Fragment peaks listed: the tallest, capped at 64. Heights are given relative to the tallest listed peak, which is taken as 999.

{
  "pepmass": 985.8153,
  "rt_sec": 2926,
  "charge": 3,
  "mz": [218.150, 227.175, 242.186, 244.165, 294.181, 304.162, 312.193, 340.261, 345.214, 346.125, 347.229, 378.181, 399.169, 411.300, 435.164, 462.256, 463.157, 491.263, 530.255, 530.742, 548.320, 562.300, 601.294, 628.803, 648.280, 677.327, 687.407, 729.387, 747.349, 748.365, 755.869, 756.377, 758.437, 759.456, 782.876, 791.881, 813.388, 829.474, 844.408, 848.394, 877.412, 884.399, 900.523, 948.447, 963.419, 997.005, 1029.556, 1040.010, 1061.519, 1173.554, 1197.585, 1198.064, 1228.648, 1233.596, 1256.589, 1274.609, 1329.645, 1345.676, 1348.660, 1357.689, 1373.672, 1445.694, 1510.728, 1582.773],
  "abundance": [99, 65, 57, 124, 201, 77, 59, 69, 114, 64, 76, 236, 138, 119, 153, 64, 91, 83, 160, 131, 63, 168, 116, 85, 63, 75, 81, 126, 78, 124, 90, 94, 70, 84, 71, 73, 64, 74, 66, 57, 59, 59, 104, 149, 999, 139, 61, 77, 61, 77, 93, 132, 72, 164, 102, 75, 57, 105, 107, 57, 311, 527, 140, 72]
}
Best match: RSESGMVTDPITVHPDATLAEADALC[+57.0215]AK (0.50); RSESGMVTDPITVHPDATLAEADAIC[+57.0215]AK (0.50)
Leucine and isoleucine cannot be told apart here.
Assignments (best match): y2 (218.150), y3 (378.181), y4 (491.263), y5 (562.300), y6 (677.327), y7 (748.365), y8 (877.412), y9 (948.447), y10 (1061.519), y13 (1348.660), y14 (1445.694), y15 (1582.773), y15++ (791.881), y19++ (997.005), b6 (648.280), b7 (747.349), b8 (848.394), b9 (963.419), b10++ (530.742), b11 (1173.554), b12 (1274.609), b13 (1373.672), b14 (1510.728), b14++ (755.869), b20++ (1040.010), y15-H2O++ (782.876), b12-H2O (1256.589), b12-H2O++ (628.803), a13 (1345.676), int PIT-H2O (294.181), int PIT (312.193), int PITVH (548.320), b14++ isotope (756.377)

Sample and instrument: Source species: Streptomyces peucetius subsp. caesius. Protein digestion was performed with trypsin. Run on Q Exactive HF, fragmented with HCD.